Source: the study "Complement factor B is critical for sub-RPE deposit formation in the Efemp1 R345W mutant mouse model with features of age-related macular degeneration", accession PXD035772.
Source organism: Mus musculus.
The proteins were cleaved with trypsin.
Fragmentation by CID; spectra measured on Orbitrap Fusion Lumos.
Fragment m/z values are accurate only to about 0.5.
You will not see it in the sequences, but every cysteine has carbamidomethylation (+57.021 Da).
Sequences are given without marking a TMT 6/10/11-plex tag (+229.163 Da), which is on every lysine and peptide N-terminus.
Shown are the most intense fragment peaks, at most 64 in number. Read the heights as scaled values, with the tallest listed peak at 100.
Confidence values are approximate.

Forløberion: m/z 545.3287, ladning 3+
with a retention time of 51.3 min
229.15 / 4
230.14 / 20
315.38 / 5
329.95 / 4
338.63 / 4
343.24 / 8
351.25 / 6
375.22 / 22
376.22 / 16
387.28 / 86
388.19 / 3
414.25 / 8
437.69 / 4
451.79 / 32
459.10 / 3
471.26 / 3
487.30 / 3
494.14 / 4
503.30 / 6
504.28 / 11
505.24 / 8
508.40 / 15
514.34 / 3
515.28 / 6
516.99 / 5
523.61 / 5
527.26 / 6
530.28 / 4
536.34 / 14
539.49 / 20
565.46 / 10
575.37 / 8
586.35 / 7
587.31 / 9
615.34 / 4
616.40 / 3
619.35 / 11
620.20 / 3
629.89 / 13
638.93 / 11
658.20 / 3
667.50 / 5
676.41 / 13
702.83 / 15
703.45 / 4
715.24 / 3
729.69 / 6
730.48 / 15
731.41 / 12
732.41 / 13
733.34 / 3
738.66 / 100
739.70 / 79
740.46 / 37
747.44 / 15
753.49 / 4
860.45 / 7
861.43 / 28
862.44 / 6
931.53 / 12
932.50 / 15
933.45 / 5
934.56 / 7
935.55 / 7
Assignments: 619.35: y3; 732.41: y4; 861.43: y5; 667.50: y7^2; 387.28: b3^2; 451.79: b4^2; 508.40: b5^2; 565.46: b6^2; 629.89: b7^2; 487.30: y2-18; 539.49: precursor-18^3; 620.20: y3 13C; 733.34: y4 13C; 862.44: y5 13C
Peptide call: AKDELNEK (99%)
PTMs: only the fixed ones
Share of listed intensity explained: 30%
Protein match: Retinaldehyde-binding protein 1 (Rlbp1, Q9Z275)
Measured neutral mass: 1632.964 Da
Stretches of unproven order: K2-D3